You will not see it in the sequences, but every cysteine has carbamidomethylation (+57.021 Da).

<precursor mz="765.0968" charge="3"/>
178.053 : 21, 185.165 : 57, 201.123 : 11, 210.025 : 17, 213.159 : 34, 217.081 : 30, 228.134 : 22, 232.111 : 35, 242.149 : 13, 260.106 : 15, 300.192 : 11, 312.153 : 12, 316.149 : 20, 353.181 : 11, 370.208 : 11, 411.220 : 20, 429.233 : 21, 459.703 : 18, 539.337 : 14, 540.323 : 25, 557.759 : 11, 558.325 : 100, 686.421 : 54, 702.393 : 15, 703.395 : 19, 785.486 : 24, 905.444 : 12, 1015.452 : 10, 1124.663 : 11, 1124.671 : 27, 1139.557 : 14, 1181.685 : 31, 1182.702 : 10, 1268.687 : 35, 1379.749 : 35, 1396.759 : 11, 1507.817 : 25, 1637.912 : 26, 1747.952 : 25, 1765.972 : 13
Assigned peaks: y6 (558.325) | y7 (686.421) | y8 (785.486) | y11 (1124.671) | y12 (1181.685) | y14 (1396.759) | y16 (1637.912) | y17 (1765.972) | b2 (213.159) | b3 (300.192) | b4 (429.233) | y14-NH3 (1379.749) | y15-NH3 (1507.817) | y17-H2O (1747.952) | b4-H2O (411.220) | a2 (185.165) | int(LS) (201.123) | int(SE) (217.081) | int(VQ) (228.134) | int(QL) (242.149) | int(SEV) (316.149) | int(QLQ) (370.208)
Peptide: VLSEVQLQQSGPELVKPGASVK (99%)
Precursor mass error: -0.1 ppm
Explained intensity: 67%
Backbone bonds with an ion: 11 of 21
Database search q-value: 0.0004
Specificity: one end was not made by the enzyme
Order not fixed by the main ion series: V1-L2, L7-Q8, Q9-S10, P12-L14, P17-K22

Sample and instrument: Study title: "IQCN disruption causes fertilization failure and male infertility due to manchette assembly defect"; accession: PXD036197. The biological source of the sample is Mus musculus. The study examines how loss of the IQ-motif protein IQCN causes sperm head defects and fertilization failure. Calmodulin was immunoprecipitated from testes of wild-type and Iqcn knockout mice (two per group) and co-precipitated proteins were quantified label-free by LC-MS to find calmodulin-binding proteins altered by IQCN loss. Sample conditions: strain: C57BL/6J; material: testis; time: 8 weeks of age; extract: calmodulin immunoprecipitation eluate. Protease used: trypsin. Recorded on Q Exactive HF. Note that fragments of known charge are reported as if singly charged.